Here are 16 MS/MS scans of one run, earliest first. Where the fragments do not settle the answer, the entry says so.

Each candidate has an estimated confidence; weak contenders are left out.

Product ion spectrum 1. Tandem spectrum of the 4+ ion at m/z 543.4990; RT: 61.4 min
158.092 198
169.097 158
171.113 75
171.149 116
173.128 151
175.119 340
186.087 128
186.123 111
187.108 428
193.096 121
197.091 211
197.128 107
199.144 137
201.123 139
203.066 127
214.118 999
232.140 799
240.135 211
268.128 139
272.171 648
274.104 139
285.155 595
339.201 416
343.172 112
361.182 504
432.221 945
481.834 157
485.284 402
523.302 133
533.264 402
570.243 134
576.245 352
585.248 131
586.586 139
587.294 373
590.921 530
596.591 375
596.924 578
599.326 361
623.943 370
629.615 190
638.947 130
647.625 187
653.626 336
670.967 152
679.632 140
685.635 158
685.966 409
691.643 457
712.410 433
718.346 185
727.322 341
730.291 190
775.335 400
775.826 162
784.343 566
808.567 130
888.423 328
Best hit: VNAVGYGESRPVADNATAEGR plus a calcium ion in place of two protons (+37.947 Da), site not determined
Match probability: 90%
Next best: n/a
Peaks accounted for:
158.092 → y1-NH3
171.113 → int AV
175.119 → y1
186.087 → int NA
186.123 → a2
197.091 → b2-NH3
197.128 → int PV
214.118 → b2
232.140 → y2
268.128 → b3-NH3
285.155 → b3
343.172 → y3-H2O
361.182 → y3
432.221 → y4
533.264 → y5
576.245 → b11-NH3^2
596.591 → y17^3
596.924 → y17^3 M+1
629.615 → y18^3
718.346 → y7
727.322 → b14^2
775.335 → b15-H2O^2
775.826 → b15-NH3^2
784.343 → b15^2

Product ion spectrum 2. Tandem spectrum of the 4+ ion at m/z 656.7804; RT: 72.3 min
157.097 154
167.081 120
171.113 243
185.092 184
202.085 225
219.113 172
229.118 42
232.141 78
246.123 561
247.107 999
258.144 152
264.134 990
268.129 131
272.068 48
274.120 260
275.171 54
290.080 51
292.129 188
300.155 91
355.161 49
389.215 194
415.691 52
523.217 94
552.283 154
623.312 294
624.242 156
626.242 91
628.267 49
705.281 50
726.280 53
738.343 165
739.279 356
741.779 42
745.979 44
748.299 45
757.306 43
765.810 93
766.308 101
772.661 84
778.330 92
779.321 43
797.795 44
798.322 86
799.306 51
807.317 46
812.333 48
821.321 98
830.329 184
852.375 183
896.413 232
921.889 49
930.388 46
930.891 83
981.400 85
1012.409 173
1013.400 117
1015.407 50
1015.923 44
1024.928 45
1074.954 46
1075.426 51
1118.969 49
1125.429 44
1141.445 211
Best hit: QYPSTSTTVEGHTDSVGTDAYNQK, carrying a calcium ion in place of two protons (+37.947 Da) at an undetermined site
Match probability: 90%
Next best: n/a
Peaks accounted for:
258.144 → y2-NH3
264.134 → a2
268.129 → y4-NH3^2
274.120 → b2-H2O
275.171 → y2
292.129 → b2
389.215 → y3
552.283 → y4
623.312 → y5
738.343 → y6
745.979 → y21^3
757.306 → y14-NH3^2
765.810 → y14^2
766.308 → y14^2 M+1
778.330 → y22^3
821.321 → y15-H2O^2
830.329 → y15^2
896.413 → y8
921.889 → y17-NH3^2
930.388 → y17^2
930.891 → y17^2 M+1
1015.923 → y19-NH3^2
1074.954 → y20^2

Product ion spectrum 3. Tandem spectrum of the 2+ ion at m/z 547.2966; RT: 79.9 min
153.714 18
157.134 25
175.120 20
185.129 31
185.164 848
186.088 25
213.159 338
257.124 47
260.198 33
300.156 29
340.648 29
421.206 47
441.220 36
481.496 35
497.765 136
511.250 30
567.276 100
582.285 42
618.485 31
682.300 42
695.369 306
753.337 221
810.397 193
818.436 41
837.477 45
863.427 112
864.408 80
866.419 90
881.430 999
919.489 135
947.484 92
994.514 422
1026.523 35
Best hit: VLADLAVNEK + a sodium ion in place of a proton (+21.982 Da) (site open)
Match probability: 90%
Next best: n/a
Peaks accounted for:
157.134 → int LA-CO
185.129 → int LA
185.164 → a2
213.159 → b2
300.156 → int LAD
441.220 → y8^2
497.765 → y9^2
511.250 → y4
582.285 → y5
695.369 → y6
810.397 → y7
863.427 → y8-H2O
864.408 → y8-NH3
881.430 → y8
919.489 → a9
947.484 → b9
994.514 → y9

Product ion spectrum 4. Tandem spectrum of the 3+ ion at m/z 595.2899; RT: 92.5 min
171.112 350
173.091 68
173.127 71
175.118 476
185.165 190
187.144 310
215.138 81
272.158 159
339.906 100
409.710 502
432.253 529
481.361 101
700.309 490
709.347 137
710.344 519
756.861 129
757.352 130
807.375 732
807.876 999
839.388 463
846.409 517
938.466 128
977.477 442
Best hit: not identified

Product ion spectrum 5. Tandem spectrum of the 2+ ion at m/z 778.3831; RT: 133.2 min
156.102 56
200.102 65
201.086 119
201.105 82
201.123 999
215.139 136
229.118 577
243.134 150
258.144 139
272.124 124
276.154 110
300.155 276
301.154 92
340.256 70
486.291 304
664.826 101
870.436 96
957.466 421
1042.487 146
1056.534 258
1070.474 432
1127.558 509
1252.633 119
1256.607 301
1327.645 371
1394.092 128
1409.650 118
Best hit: no reliable match

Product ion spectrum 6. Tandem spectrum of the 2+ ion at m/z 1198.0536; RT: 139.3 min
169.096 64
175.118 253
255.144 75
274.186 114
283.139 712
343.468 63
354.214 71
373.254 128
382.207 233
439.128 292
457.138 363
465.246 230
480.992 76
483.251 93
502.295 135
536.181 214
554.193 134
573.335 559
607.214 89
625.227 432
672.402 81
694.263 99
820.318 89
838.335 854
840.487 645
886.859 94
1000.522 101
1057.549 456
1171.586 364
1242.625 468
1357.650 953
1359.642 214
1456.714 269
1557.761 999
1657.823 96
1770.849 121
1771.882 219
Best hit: C(pyrocam)PDTPANVTVDANGC(cam)PAVAEVVR
Match probability: 70%
Next best: n/a
Peaks accounted for:
169.096 → int PA
175.118 → y1
274.186 → y2
283.139 → int PAN
373.254 → y3
382.207 → int PANV
439.128 → b4-H2O
457.138 → b4
483.251 → int PANVT
502.295 → y4
536.181 → b5-H2O
554.193 → b5
573.335 → y5
607.214 → b6-H2O
625.227 → b6
672.402 → y6
820.318 → b8-H2O
838.335 → b8
840.487 → y8
1000.522 → y9
1057.549 → y10
1171.586 → y11
1242.625 → y12
1357.650 → y13
1456.714 → y14
1557.761 → y15

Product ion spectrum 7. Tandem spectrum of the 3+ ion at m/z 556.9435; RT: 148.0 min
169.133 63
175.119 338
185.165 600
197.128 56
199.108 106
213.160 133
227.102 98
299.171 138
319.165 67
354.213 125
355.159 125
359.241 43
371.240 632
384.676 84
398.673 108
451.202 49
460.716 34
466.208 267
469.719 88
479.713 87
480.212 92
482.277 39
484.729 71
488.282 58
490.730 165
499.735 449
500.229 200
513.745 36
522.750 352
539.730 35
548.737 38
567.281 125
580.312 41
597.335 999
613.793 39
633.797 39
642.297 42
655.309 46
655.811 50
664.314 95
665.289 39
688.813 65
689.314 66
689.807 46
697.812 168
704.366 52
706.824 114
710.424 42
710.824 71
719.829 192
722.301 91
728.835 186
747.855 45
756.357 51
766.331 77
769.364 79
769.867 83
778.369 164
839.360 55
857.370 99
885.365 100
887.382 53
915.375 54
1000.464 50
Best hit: LVETLDSYIPEPVR with a calcium ion in place of two protons (+37.947 Da) (unlocalised)
Match probability: 90%
Next best: n/a
Peaks accounted for:
169.133 → int PV-CO
175.119 → y1
185.165 → a2
197.128 → int PV
199.108 → int PE-CO
213.160 → b2
227.102 → int PE
299.171 → y5^2
354.213 → y3-NH3
371.240 → y3
482.277 → y4-H2O
548.737 → y9-NH3^2
580.312 → y5-NH3
597.335 → y5
613.793 → y10^2
655.309 → y11-H2O^2
655.811 → y11-H2O^2 M+1
664.314 → y11^2
710.424 → y6
719.829 → y12-H2O^2
728.835 → y12^2
769.364 → y13-H2O^2
769.867 → y13-H2O^2 M+1
778.369 → y13^2

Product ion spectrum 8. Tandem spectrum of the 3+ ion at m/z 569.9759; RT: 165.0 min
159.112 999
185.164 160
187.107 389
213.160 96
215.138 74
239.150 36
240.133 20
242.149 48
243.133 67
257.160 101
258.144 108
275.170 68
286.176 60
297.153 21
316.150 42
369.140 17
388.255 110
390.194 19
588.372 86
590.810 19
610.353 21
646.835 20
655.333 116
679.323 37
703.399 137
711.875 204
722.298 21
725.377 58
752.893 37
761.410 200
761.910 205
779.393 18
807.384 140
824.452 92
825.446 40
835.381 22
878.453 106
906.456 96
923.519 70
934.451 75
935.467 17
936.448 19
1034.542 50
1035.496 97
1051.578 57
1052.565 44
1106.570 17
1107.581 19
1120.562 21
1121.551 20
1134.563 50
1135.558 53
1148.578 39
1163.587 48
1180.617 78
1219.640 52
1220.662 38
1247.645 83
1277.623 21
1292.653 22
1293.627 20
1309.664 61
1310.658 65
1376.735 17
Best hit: SVVLEEQVVDTVLQK and a sodium ion in place of a proton (+21.982 Da), position not fixed by the fragments
Match probability: 90%
Next best: n/a
Peaks accounted for:
159.112 → a2
185.164 → int VL-CO
187.107 → b2
213.160 → int VL
215.138 → int LE-CO
242.149 → int LQ
243.133 → int LE
257.160 → y2-H2O
258.144 → y2-NH3
275.170 → y2
286.176 → b3
388.255 → y3
588.372 → y5
590.810 → y10^2
655.333 → y11^2
711.875 → y12^2
725.377 → y6
752.893 → y13-NH3^2
761.410 → y13^2
761.910 → y13^2 M+1
824.452 → y7
923.519 → y8
1034.542 → y9-NH3
1051.578 → y9
1120.562 → b10
1163.587 → y10-NH3
1180.617 → y10
1309.664 → y11
1310.658 → y11 M+1

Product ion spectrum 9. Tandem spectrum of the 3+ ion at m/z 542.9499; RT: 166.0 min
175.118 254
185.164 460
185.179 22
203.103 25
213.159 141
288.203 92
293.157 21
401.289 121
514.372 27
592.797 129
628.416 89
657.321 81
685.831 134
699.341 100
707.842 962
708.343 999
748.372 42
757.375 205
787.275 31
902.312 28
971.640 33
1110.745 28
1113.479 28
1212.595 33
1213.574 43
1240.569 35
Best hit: LVTEEEFENIIIR with a sodium ion in place of a proton (+21.982 Da) (unlocalised)
Match probability: 90%
Next best: n/a
Peaks accounted for:
175.118 → y1
185.164 → a2
213.159 → b2
288.203 → y2
401.289 → y3
514.372 → y4
592.797 → y9^2
628.416 → y5
657.321 → y10^2
699.341 → y11-NH3^2
707.842 → y11^2
708.343 → y11^2 M+1
748.372 → y12-H2O^2
757.375 → y12^2
1113.479 → b9

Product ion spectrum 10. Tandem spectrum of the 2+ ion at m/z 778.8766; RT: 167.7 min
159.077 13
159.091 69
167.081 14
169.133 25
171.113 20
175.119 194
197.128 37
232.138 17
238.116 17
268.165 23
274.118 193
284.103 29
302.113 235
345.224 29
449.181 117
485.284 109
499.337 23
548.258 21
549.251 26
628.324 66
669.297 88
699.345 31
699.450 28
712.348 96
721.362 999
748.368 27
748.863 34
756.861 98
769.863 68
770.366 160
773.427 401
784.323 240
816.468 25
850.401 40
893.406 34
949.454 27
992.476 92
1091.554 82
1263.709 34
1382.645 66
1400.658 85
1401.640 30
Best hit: DWFVVDAAGQTLGR plus a sodium ion in place of a proton (+21.982 Da), site not determined
Match probability: 90%
Next best: n/a
Peaks accounted for:
159.091 → W immonium
171.113 → int LG
175.119 → y1
232.138 → y2
274.118 → a2
284.103 → b2-H2O
302.113 → b2
345.224 → y3
449.181 → b3
628.324 → y12^2
721.362 → y13^2
770.366 → precursor-NH3^2
773.427 → y8
784.323 → b6
893.406 → y9-NH3
992.476 → y10-NH3
1091.554 → y11-NH3
1382.645 → b13

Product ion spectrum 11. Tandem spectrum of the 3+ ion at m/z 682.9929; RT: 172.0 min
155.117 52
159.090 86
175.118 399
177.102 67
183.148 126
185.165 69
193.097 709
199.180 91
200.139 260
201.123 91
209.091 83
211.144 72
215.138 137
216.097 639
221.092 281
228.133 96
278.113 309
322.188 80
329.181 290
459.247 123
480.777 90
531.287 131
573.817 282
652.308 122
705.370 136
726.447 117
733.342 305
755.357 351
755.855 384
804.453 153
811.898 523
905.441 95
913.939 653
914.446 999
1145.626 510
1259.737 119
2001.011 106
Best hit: GYGFITPESGPDVFVHFR with a sodium ion in place of a proton (+21.982 Da) (unlocalised)
Match probability: 90%
Next best: n/a
Peaks accounted for:
175.118 → y1
193.097 → a2
215.138 → int IT
221.092 → b2
278.113 → b3
322.188 → y2
459.247 → y3
755.357 → y13^2
755.855 → y13^2 M+1
804.453 → y6
811.898 → y14^2
905.441 → y16-NH3^2
913.939 → y16^2
914.446 → y16^2 M+1

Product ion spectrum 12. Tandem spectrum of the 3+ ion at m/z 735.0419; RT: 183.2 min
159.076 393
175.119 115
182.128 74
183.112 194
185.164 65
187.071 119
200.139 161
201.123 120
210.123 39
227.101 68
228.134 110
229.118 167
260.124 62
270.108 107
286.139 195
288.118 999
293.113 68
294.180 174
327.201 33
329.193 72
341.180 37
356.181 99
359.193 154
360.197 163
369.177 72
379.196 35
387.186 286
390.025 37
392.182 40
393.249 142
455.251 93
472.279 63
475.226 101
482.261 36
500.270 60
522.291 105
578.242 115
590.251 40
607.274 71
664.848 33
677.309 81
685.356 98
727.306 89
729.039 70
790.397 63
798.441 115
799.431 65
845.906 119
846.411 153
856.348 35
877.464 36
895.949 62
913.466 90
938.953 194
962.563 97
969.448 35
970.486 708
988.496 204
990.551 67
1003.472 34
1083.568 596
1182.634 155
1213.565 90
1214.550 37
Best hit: unassigned

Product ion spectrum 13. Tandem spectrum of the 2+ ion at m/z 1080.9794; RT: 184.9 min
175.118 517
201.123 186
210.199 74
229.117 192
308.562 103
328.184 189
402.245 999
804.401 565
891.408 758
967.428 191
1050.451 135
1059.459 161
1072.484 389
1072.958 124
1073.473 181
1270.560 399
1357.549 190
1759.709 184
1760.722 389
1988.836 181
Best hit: VEVVTPEDYMGDVMGDLNR and a sodium ion in place of a proton (+21.982 Da), position not fixed by the fragments
Match probability: 40%
Next best: n/a
Peaks accounted for:
175.118 → y1
201.123 → a2
229.117 → b2
328.184 → b3
402.245 → y3
804.401 → y7
891.408 → b8
1270.560 → y11
1357.549 → b12
1759.709 → b16

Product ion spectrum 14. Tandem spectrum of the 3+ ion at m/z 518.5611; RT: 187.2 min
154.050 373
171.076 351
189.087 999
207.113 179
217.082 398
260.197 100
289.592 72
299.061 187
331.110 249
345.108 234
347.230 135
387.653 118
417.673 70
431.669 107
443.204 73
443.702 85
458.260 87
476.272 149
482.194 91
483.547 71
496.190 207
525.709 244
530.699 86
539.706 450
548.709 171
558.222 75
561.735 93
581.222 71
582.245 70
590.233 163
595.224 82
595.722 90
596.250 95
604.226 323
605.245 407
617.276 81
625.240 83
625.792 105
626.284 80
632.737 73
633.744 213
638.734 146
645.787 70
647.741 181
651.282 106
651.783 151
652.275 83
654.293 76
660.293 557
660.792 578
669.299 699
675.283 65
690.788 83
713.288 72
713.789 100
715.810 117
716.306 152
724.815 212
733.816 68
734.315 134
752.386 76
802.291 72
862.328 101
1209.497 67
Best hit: SESFAELFEESLK, carrying a calcium ion in place of two protons (+37.947 Da) at an undetermined site
Match probability: 90%
Next best: n/a
Peaks accounted for:
189.087 → a2
217.082 → b2
260.197 → y2
347.230 → y3
458.260 → y4-H2O
476.272 → y4
617.276 → y10-NH3^2
625.792 → y10^2
660.293 → y11-H2O^2
660.792 → y11-NH3^2
669.299 → y11^2
724.815 → y12-H2O^2
733.816 → y12^2
752.386 → y6
802.291 → b7

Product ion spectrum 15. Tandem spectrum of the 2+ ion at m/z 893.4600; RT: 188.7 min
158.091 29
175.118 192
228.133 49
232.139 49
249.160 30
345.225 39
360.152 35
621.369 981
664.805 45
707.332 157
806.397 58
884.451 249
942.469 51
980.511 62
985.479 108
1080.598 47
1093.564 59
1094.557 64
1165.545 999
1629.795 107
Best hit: AGVSQLEVPFDYLIGR and a sodium ion in place of a proton (+21.982 Da), position not fixed by the fragments
Match probability: 40%
Next best: n/a
Peaks accounted for:
158.091 → y1-NH3
175.118 → y1
228.133 → b3
232.139 → y2
345.225 → y3
360.152 → int PFD
621.369 → y5
707.332 → b7
806.397 → b8
884.451 → precursor-H2O^2
980.511 → y8
1165.545 → b11

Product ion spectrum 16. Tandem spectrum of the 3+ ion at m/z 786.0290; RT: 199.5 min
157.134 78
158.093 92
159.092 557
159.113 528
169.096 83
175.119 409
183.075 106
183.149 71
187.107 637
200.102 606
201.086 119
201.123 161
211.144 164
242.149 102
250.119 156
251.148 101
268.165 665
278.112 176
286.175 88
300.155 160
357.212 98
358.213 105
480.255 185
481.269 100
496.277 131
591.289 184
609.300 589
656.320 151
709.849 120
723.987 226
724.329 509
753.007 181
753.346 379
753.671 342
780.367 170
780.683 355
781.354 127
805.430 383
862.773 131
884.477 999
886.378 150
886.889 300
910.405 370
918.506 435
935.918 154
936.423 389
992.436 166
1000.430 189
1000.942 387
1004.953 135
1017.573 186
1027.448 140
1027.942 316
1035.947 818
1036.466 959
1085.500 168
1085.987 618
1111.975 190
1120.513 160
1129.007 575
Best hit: VSVAEVIEQPLNEWDEFTGR with a calcium ion in place of two protons (+37.947 Da) (unlocalised)
Match probability: 90%
Next best: n/a
Peaks accounted for:
158.093 → y1-NH3
159.092 → W immonium
159.113 → a2
169.096 → b2-H2O
175.119 → y1
183.075 → int AE-H2O
183.149 → int PL-CO
187.107 → b2
201.086 → int AE
211.144 → int PL
268.165 → b3-H2O
286.175 → b3
300.155 → int VAE
357.212 → b4
480.255 → y4
591.289 → y5-H2O
609.300 → y5
724.329 → y6
753.007 → y19^3
753.346 → y19^3 M+1
886.378 → y14^2
910.405 → y7
935.918 → y15^2
1000.430 → y16^2
1027.448 → y17-NH3^2
1027.942 → y17-NH3^2 M+1
1035.947 → y17^2
1085.500 → y18^2
1129.007 → y19^2

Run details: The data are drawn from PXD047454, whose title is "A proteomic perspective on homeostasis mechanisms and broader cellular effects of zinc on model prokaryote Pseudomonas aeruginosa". The material is from Pseudomonas aeruginosa PAO1. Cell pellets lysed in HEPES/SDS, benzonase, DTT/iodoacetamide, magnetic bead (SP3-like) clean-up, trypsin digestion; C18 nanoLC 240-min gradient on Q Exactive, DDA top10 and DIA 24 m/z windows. Sample details: material: cells; medium: M9 minimal medium; time: 16 h (mid-log phase). Proteins were proteolysed with trypsin. For these measurements the instrument was Q Exactive.